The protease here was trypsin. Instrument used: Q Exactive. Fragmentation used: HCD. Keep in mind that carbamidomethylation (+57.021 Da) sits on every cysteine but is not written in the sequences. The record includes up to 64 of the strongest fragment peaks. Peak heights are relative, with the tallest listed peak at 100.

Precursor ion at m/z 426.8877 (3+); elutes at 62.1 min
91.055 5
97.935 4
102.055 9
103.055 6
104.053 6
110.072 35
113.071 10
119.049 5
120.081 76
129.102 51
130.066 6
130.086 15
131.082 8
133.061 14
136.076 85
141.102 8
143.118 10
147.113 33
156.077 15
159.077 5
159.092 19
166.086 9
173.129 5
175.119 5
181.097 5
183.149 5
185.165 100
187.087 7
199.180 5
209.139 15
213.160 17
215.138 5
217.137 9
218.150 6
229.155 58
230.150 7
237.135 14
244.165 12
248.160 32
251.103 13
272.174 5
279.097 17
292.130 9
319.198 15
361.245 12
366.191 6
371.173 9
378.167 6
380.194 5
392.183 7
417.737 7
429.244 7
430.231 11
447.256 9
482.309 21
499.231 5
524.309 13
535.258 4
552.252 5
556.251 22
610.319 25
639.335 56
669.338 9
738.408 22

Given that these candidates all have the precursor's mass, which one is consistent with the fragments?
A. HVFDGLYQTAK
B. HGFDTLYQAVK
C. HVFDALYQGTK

Choose A, HVFDGLYQTAK.

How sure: secure
Matched peaks: 136.076: immonium Y | 120.081: immonium F | 129.102: y1-H2O | 110.072: immonium H | 147.113: y1 | 610.319: y5 | 556.251: b5 | 209.139: a2 | 319.198: y3 | 130.086: y1-NH3 | 237.135: b2 | 430.231: y4-NH3 | 669.338: b6 | 447.256: y4 | 429.244: y4-H2O | 218.150: y2 | 366.191: b3-H2O | 499.231: b4